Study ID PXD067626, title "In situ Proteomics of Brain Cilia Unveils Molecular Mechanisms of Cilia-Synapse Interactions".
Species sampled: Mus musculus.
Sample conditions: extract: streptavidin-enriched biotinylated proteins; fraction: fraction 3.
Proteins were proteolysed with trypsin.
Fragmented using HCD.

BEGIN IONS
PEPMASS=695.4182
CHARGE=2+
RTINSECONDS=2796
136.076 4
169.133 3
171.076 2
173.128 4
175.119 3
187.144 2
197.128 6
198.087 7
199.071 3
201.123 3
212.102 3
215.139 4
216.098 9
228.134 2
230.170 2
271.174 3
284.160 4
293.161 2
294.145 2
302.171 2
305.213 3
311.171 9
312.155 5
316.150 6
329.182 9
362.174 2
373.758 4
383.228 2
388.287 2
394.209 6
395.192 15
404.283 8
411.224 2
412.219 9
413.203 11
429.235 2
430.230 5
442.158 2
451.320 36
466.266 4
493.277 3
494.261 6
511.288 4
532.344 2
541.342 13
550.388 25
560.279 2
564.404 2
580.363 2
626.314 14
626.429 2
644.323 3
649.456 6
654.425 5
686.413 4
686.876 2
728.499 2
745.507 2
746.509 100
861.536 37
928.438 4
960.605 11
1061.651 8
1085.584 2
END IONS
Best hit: QSLTVDPVVK[+304.2071]
Confidence: near certain
Molecular formula: C56[13C]7H109N13[15N]2O19
Theoretical neutral mass: 1388.8200 Da
Precursor mass error: +1.3 ppm
Explained intensity: 75%
Bond coverage: 8 of 9
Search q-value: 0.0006
Taxon: Mus musculus
Annotated peaks:
169.133	internal PV-CO
173.128	internal SL-CO
187.144	internal LT-CO
197.128	internal PV
198.087	b2-H2O
199.071	b2-NH3
201.123	internal SL
215.139	internal LT
216.098	b2
284.160	internal SLT-H2O
302.171	internal SLT
305.213	cleaved tag
311.171	b3-H2O
312.155	b3-NH3
316.150	internal TVD
329.182	b3
411.224	internal VDPV
412.219	b4-H2O
413.203	b4-NH3
429.235	internal LTVD
430.230	b4
451.320	y1
511.288	b5-H2O
550.388	y2
626.314	b6-H2O
644.323	b6
649.456	y3
686.413	prec-H2O++
728.499	y4-H2O
746.509	y4
861.536	y5
960.605	y6
1061.651	y7